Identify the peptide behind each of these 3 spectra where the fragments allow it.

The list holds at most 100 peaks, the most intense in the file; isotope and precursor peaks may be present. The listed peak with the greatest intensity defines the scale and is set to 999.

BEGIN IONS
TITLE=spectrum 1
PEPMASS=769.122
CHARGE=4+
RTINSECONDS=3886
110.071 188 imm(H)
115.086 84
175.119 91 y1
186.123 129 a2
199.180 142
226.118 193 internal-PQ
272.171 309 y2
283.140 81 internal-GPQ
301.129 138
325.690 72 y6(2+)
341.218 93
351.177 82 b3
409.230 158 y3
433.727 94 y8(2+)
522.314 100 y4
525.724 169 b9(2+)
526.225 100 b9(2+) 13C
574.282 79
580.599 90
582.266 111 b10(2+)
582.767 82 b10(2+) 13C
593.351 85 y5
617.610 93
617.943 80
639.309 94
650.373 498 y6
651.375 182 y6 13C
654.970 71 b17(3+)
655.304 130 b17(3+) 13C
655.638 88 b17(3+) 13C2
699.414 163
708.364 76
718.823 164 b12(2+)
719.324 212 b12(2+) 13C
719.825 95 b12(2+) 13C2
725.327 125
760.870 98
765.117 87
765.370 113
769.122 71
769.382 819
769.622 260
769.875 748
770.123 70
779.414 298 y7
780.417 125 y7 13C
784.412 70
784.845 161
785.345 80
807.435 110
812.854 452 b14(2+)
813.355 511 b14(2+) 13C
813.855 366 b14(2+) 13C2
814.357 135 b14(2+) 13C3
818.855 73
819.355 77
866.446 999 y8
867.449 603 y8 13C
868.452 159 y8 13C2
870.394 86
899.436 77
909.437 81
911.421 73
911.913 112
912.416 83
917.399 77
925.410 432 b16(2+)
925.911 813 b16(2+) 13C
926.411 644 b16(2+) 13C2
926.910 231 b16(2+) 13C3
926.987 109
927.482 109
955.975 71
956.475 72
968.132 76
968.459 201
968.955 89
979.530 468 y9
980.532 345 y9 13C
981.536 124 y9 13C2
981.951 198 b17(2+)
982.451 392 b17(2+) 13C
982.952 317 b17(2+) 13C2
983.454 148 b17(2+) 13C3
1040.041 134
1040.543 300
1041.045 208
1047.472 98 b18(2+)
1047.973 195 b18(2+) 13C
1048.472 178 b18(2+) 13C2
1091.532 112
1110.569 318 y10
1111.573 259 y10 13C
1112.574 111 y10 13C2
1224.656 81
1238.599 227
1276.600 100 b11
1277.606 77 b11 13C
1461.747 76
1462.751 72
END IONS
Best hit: NVHNETSMHLLC[Carbamidomethyl]MGPQIMISEGALHPR picked at isotope +1 - 90%

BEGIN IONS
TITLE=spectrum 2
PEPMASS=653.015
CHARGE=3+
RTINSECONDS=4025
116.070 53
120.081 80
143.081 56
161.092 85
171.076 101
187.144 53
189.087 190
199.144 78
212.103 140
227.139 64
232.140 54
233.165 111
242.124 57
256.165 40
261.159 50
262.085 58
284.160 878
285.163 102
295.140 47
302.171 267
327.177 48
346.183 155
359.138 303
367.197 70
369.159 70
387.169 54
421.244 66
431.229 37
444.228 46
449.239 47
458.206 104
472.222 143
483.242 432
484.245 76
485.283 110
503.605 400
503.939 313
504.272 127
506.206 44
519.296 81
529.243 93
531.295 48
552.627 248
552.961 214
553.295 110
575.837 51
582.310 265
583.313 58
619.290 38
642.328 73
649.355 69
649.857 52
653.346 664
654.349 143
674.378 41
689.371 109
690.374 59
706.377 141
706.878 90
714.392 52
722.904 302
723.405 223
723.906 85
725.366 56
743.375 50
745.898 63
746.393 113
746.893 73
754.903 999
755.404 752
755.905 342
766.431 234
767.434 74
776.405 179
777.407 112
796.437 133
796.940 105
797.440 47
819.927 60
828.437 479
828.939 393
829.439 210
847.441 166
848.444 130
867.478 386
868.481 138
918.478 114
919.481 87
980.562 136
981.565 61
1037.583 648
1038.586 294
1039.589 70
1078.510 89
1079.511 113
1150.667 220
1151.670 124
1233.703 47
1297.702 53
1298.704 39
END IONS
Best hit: unidentified

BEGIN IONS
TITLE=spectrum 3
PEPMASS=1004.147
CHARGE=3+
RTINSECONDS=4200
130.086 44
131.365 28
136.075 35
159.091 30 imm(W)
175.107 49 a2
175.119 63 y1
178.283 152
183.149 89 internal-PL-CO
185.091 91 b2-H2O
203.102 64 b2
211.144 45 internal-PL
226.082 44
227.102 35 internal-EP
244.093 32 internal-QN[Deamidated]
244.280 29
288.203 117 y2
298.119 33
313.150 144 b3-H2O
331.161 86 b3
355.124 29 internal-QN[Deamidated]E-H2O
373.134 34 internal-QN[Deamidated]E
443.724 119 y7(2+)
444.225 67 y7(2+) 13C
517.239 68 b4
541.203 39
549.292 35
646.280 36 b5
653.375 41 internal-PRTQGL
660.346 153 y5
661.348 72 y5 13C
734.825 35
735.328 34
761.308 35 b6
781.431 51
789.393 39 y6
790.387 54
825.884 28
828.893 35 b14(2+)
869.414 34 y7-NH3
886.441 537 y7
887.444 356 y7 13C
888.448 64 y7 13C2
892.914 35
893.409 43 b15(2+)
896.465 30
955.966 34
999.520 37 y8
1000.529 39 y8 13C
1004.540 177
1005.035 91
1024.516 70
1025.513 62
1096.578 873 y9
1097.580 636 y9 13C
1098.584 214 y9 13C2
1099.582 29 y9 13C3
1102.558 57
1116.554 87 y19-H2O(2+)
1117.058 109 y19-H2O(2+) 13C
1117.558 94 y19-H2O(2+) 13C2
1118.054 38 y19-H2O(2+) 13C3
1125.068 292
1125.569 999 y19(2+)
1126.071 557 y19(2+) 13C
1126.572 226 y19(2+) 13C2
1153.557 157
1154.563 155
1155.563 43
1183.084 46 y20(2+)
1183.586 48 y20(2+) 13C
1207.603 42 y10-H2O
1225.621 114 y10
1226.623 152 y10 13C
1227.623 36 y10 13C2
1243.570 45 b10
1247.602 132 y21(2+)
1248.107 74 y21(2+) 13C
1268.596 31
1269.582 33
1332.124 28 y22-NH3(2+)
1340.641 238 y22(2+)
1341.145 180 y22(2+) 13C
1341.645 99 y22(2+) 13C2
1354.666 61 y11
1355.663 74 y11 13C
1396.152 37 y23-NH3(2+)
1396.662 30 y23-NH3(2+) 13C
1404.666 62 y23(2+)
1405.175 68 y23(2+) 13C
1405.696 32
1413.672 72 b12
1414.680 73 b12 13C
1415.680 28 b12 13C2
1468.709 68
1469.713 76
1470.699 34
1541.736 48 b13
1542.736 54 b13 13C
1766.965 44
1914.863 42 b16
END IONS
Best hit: TTQWEDPRTQGLQN[Deamidated]EEPLPEGWEIR - 50%; else TTQWEDPRTQGLQ[Deamidated]NEEPLPEGWEIR - 45%

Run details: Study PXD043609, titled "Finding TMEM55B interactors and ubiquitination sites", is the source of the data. Organism: Homo sapiens. The study asks how the lysosomal protein TMEM55B coordinates cellular responses to oxidative stress. GFP-tagged TMEM55B (wild type or the PPXY-motif mutant P66A) was immunoprecipitated from U2OS cells treated with or without sodium arsenite, and the interactors and ubiquitination sites of TMEM55B were identified by mass spectrometry. Sample conditions: strain: U2OS; material: cells; genotype: overexpression of TMEM55B-GFP; extract: GFP immunoprecipitation, gel bands. Digestion was done with trypsin. Measured on Orbitrap Fusion Lumos (HCD).